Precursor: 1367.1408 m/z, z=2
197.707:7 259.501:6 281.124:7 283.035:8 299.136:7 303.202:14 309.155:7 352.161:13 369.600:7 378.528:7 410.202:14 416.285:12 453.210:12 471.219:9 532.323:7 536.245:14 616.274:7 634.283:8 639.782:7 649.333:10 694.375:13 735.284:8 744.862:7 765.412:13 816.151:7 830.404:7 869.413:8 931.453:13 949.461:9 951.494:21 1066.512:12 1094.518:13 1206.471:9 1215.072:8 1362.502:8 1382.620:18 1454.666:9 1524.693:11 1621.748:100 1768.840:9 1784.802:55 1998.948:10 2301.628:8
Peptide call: YTSGPGATTIYPAAGGSDDWAYDLGVK - good, 90%
Calculated monoisotopic mass: 2732.2606 Da; Intensity explained: 60%; Protein: Carboxypeptidase B (CPB1, A0A671XNG6); Protein positions: 346-372; Observed mass: 2732.267 Da
Explained peaks: y_16 (1621.748), y_17 (1784.802), y_8 (951.494), y_13 (1382.620), y_3 (303.202), y_6 (694.375), b_10-H2O (931.453), b_11-H2O (1094.518), y_7 (765.412), y_9 (1066.512), y_4 (416.285), y_15 (1524.693), y_19 (1998.948), b_10 (949.461), b_7 (634.283), int. SGPG (299.136), b_7-H2O (616.274)

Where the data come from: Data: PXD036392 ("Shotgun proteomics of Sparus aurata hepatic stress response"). This one is from Sparus aurata. Label-free shotgun proteomics of gilthead seabream liver to characterise the hepatic stress response. Three separate trials (overcrowding, repeated net handling with air exposure, and hypoxia) each compared a control group with a challenged group in triplicate tanks, with two fish sampled per tank. The digesting enzyme was trypsin. What were the spectra measured on? Q Exactive.